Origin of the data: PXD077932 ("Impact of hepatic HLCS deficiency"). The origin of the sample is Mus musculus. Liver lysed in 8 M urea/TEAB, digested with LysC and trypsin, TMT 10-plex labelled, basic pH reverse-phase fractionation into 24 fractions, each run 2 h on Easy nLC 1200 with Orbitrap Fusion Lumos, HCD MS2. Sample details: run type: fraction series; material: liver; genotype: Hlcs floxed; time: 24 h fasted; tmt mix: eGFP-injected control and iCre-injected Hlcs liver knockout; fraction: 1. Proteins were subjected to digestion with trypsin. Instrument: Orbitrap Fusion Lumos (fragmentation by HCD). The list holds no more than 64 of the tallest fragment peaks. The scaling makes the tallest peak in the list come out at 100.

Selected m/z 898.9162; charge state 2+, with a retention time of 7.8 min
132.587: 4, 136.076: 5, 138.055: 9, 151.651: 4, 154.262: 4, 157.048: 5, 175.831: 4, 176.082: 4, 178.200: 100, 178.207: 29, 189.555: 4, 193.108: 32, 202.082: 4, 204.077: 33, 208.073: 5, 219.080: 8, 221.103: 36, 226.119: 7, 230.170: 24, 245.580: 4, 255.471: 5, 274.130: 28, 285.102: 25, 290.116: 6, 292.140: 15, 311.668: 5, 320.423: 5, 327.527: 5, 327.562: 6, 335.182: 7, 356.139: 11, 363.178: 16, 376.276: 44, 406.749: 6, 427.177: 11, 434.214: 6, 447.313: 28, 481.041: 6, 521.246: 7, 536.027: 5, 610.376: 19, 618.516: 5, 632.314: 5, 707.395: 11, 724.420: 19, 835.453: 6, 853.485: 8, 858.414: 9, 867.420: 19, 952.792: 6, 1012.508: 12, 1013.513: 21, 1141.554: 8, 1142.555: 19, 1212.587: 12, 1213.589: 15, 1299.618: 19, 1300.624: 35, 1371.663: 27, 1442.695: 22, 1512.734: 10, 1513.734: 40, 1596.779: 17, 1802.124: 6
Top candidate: HM[Oxidation]AAASAEC[Carbamidomethyl]QNYAK[TMT6plex]
Assignment confidence: 98%
Modifications: oxidation on M2, carbamidomethylation on C9 and a TMT 6/10/11-plex tag on K14 | Chemical formula: C71[13C]4H118N21[15N]O25S2 | Theoretical neutral mass: 1795.8184 Da | Intensity explained: 39% | Species: Mus musculus | Neutral mass: 1795.818 Da | Order not fixed by the main ion series: H1-M2, C9-Q10
Ions assigned: 376.28 is y1+, 221.10 is b2-CH4SO+, 447.31 is y2+, 285.10 is b2+, 230.17 is intact tag, 1299.62 is y9+, 724.42 is y4+, 610.38 is y3+, 363.18 is b4-CH4SO+, 1213.59 is y8+ isotope, 292.14 is b3-CH4SO+, 1012.51 is y6+, 1212.59 is y8+, 356.14 is b3+, 427.18 is b4+, 707.40 is y4-NH3+, 1512.73 is y12+, 1141.55 is y7+, 521.25 is b6-CH4SO+, 434.21 is b5-CH4SO+, 835.45 is y5-NH3+, 290.12 is internal M[Oxidation]AA, 136.08 is immonium Y